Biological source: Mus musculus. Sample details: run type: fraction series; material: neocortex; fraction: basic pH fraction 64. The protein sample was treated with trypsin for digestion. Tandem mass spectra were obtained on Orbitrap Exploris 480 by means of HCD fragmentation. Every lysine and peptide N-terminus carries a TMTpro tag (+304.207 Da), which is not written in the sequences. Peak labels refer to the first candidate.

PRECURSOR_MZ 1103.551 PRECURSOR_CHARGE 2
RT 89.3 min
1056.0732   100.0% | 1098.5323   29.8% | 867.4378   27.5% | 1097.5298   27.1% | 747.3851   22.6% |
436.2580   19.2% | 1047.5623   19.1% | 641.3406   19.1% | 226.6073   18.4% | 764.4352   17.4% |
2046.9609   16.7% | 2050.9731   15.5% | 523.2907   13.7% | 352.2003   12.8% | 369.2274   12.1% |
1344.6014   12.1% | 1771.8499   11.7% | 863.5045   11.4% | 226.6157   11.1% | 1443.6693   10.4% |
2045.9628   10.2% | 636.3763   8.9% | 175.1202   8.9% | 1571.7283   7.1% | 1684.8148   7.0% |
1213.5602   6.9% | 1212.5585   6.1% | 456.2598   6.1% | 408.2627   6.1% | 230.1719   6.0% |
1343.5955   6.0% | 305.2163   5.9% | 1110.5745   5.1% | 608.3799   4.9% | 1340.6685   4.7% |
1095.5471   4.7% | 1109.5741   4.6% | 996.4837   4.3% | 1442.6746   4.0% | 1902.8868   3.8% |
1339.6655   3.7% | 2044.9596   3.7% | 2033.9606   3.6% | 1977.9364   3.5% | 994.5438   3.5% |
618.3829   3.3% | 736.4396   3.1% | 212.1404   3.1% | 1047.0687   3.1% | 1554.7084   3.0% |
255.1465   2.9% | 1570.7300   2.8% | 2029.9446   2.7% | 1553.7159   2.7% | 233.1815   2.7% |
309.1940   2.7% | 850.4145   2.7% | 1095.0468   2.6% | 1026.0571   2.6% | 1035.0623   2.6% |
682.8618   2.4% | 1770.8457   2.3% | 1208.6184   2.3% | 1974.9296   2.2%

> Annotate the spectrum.
175.12 [y1 +R], 369.23 [y3 +PP], 456.26 [y4 +S], 641.34 [y6 +GQ], 867.44 [y8 +PE], 996.48 [y9 +E], 1097.53 [y10 +T], 1212.56 [y11 +D], 1343.60 [y12 +M], 1442.67 [y13 +V], 1570.73 [y14 +Q], 1770.85 [y16 +SL], 436.26 [b1 +M], 523.29 [b2 +S], 636.38 [b3 +L], 764.44 [b4 +Q], 863.50 [b5 +V], 994.54 [b6 +M], 1109.57 [b7 +D], 1339.67 [b9 +TE], 255.15 [y2-NH3], 352.20 [y3-NH3], 850.41 [y8-NH3], 408.26 [a1], 608.38 [a3], 736.44 [a4], 1095.05 [parent-NH3++], 305.22 [whole tag], 1095.55 [parent-NH3++ iso1], 1098.53 [y10 iso1], 1110.57 [b7 iso1], 1213.56 [y11 iso1], 1340.67 [b9 iso1]

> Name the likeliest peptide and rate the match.
MSLQVMDTEPEGQSPPR 0.99